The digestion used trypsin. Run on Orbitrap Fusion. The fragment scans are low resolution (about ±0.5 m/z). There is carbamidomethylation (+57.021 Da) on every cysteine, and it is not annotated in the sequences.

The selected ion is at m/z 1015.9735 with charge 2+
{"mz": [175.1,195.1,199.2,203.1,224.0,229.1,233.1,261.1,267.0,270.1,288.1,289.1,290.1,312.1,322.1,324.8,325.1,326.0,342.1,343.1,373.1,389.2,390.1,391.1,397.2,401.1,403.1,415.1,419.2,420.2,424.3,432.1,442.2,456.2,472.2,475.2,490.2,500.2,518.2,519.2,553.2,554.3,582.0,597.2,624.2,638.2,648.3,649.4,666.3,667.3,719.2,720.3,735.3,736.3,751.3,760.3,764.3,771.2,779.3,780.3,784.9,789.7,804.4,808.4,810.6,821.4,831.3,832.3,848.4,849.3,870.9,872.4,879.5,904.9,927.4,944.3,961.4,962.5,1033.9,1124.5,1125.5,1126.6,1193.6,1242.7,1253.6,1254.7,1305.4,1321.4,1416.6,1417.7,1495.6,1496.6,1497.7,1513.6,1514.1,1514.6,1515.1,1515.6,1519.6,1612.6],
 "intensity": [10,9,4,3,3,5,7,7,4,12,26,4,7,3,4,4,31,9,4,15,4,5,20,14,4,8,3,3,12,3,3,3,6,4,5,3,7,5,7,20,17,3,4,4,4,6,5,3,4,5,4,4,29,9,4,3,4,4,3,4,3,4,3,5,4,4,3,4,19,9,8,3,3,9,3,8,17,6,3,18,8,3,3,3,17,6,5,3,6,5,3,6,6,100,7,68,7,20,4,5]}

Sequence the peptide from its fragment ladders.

For the precursor at m/z 1015.9735 in charge state 2+, the neutral mass is 2029.932 Da.

y ions, from the C-terminus, starting at water plus a proton (19.018):
y1 175.1: +156.1 = R
y3 432.1: +257.0 = possibly A + W, or C(+57.02) + P, or E + K/Q, or R + T (order not shown)
y4 519.2: +87.1 = S
y5 648.3: +129.1 = E
y6 735.3: +87.0 = S
y7 848.4: +113.1 = L/I
y8 961.4: +113.0 = L/I
y9 1124.5: +163.1 = Y
y10 1253.6: +129.1 = E
y11 1416.6: +163.0 = Y
y12 1513.6: +97.0 = P
From the end of the y ladder to the whole peptide (MH+): 517.3 = a stretch of undetermined residues

b ladder (N-terminus first), start = proton (1.007):
b? 288.1: +287.1 = possibly M + R, or T + W (order not shown)
b? 419.2: +131.1 = M
b? 518.2: +99.0 = V

Partial sequence: [287.1]MVPYEYLLSES[257.0]R. Read L as L or I.

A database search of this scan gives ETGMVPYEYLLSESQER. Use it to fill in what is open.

287.1 Da is ETG, whose residues add up to 287.112.
257.0 Da is QE, whose residues add up to 257.101.
Whole peptide: calculated 2029.930 Da, measured 2029.932.

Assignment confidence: 99%
Identified fragments: y12 at 1513.6 | y6 at 735.3 | b3 at 288.1 | y4 at 519.2 | y7 at 848.4 | y9 at 1124.5 | y10 at 1253.6 | y8 at 961.4 | b4 at 419.2 | b3-H2O at 270.1 | y1 at 175.1 | y6 isotope at 736.3 | y7 isotope at 849.3 | y9 isotope at 1125.5 | b4-H2O at 401.1 | a5 at 490.2 | b5 at 518.2 | y11 at 1416.6 | y10 isotope at 1254.7 | y8 isotope at 962.5 | y12-NH3 at 1496.6 | y12-NH3 isotope at 1497.7 | b5-H2O at 500.2 | y5 at 648.3 | y11 isotope at 1417.7 | b6-H2O at 597.2 | b7-H2O at 760.3 | a2 at 203.1 | y14++ at 872.4 | y3 at 432.1 | b4 isotope at 420.2 | y7-NH3 at 831.3